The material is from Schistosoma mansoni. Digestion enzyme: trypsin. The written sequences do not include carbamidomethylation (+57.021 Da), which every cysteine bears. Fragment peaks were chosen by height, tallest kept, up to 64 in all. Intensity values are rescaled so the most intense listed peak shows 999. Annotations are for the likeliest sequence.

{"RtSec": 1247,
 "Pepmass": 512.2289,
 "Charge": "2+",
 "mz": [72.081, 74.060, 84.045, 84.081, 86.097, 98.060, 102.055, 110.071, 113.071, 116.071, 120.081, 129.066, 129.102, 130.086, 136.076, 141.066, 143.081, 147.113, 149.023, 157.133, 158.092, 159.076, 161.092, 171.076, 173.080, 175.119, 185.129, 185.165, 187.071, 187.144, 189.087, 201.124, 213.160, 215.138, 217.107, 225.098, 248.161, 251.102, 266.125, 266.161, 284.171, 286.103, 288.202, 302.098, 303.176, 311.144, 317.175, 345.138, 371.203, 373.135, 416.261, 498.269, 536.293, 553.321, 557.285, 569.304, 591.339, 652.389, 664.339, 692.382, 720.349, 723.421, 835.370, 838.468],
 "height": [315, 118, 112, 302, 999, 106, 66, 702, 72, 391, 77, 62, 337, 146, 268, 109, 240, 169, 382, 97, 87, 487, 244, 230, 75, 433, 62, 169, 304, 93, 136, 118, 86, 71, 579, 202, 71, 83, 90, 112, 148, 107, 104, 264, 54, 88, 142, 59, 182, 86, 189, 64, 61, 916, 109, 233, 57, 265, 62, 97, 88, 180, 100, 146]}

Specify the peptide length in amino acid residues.
It has 8 residues.

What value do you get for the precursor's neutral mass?
The value is 1022.443 Da, the product of (m/z − 1.00728) and 2.

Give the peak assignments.
147.11: y1 | 284.17: y2 | 371.20: y3 | 557.29: y4 | 720.35: y5 | 835.37: y6 | 189.09: b2 | 129.10: y1-H2O | 130.09: y1-NH3 | 266.16: y2-H2O | 171.08: b2-H2O | 286.10: b3-H2O | 161.09: a2 | 74.06: imm. T | 84.08: imm. K-NH3 | 110.07: imm. H | 136.08: imm. Y

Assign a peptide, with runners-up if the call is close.
STDYWSHK
ID confidence: firm
Not ruled out: nothing close

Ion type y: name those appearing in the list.
y1, y2, y3, y4, y5 and y6.

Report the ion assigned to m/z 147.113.
What appears at m/z 147.113 is y1, namely the last residue (K), charge 1+.

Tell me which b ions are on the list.
b2.

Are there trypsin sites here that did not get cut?
None.